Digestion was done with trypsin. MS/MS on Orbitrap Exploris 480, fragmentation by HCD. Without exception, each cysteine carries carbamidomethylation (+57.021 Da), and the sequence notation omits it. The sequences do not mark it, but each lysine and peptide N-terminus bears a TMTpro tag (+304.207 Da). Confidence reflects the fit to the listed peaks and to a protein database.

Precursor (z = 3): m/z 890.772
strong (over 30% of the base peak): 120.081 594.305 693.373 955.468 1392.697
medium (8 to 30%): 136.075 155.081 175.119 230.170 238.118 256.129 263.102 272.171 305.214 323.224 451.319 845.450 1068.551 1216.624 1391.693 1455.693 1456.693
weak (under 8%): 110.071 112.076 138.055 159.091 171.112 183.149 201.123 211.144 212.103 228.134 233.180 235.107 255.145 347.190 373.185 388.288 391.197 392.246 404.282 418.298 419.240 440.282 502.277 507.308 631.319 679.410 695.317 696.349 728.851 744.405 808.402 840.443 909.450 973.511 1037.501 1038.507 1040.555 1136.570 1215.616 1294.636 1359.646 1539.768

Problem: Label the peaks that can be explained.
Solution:
| m/z | ion |
|---|---|
| 175.119 | y1 |
| 272.171 | y2 |
| 419.240 | y3 |
| 695.317 | y5 |
| 808.402 | y6 |
| 909.450 | y7 |
| 1037.501 | y8 |
| 1455.693 | y12 |
| 392.246 | b1 |
| 594.305 | b3 |
| 693.373 | b4 |
| 840.443 | b5 |
| 955.468 | b6 |
| 1068.551 | b7 |
| 1215.616 | b8 |
| 255.145 | y2-NH3 |
| 502.277 | y4-CH4SO |
| 631.319 | y5-CH4SO |
| 744.405 | y6-CH4SO |
| 845.450 | y7-CH4SO |
| 973.511 | y8-CH4SO |
| 1136.570 | y9-CH4SO |
| 1294.636 | y11-CH4SO |
| 1391.693 | y12-CH4SO |
| 1040.555 | a7 |
| 155.081 | internal PG |
| 235.107 | internal FD-CO |
| 238.118 | internal PGT-H2O |
| 256.129 | internal PGT |
| 263.102 | internal FD |
| 120.081 | imm F |
| 136.075 | imm Y |
| 305.214 | cleaved tag |
| 1038.507 | y8+i |
| 1216.624 | b8+i |
| 1392.697 | y12-CH4SO+i |
| 1456.693 | y12+i |

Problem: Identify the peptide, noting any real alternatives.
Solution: SSDVFDIFPGTYQTLEM[Oxidation]FPR (prob. 99%)

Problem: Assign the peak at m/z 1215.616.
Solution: Peak m/z 1215.616 -> b8: the first 8 residues (SSDVFDIF), charge 1+.

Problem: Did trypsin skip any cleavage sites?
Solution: None present.

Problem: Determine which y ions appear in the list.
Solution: y1, y2, y3, y5, y6, y7, y8 and y12.